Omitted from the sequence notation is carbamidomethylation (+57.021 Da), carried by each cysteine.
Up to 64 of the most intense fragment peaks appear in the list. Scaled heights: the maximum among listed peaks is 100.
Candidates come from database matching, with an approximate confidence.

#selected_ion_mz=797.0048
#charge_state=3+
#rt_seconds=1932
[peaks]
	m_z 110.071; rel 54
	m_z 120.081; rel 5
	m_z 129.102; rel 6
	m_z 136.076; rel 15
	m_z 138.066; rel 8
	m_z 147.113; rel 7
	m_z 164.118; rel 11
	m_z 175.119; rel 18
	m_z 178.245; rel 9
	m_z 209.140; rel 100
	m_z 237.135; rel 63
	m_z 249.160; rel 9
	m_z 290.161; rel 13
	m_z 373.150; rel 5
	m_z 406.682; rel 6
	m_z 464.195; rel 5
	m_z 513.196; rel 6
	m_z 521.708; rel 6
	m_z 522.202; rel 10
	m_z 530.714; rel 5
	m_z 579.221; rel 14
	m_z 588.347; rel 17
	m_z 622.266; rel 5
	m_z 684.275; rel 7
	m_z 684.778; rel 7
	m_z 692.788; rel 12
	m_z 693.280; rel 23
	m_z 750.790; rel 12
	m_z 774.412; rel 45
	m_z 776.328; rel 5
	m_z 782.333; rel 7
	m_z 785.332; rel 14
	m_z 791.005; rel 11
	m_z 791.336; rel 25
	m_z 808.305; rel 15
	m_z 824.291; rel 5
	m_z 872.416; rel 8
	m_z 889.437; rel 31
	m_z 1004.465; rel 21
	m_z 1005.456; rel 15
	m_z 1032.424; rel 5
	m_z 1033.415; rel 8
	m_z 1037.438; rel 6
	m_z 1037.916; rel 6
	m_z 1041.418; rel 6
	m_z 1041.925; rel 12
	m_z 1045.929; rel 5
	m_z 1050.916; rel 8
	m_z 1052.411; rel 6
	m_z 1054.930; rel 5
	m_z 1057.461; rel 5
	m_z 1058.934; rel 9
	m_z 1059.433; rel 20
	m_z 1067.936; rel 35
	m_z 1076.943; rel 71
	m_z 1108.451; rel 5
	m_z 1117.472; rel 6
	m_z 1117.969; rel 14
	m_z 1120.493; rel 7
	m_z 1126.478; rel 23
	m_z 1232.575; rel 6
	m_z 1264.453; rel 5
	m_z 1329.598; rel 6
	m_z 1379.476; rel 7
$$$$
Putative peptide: HVAGQYAYDNLDDDGEAQTLR plus a calcium ion in place of two protons (+37.947 Da), site not determined
Probability correct: 90%
Labelled peaks: 110.07 = immonium H | 136.08 = immonium Y | 175.12 = y(1) | 209.14 = a(2) | 237.14 = b(2) | 290.16 = b(3)-18 | 513.20 = int. YAYD | 579.22 = y(10)^2+ | 588.35 = y(5) | 684.28 = b(12)-18^2+ | 684.78 = b(12)-18^2+ isotope | 692.79 = y(12)^2+ | 693.28 = b(12)^2+ | 750.79 = b(13)^2+ | 774.41 = y(7) | 791.01 = prec-18^3+ | 791.34 = prec-17^3+ | 808.31 = b(14)^2+ | 872.42 = b(8)-18 | 889.44 = y(8) | 1004.47 = y(9) | 1005.46 = b(9) | 1032.42 = y(18)-18^2+ | 1041.42 = y(18)^2+ | 1041.93 = y(18)^2+ isotope | 1067.94 = y(19)-18^2+ | 1076.94 = y(19)^2+ | 1117.47 = y(20)-18^2+ | 1117.97 = y(20)-17^2+ | 1126.48 = y(20)^2+ | 1232.58 = b(11)

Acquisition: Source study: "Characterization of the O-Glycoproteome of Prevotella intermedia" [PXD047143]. Taxonomy: Prevotella intermedia ATCC 25611 = DSM 20706. The sample: strain: ATCC 25611. The sample was digested using trypsin. The mass spectrometer used for acquisition was Orbitrap Fusion Lumos.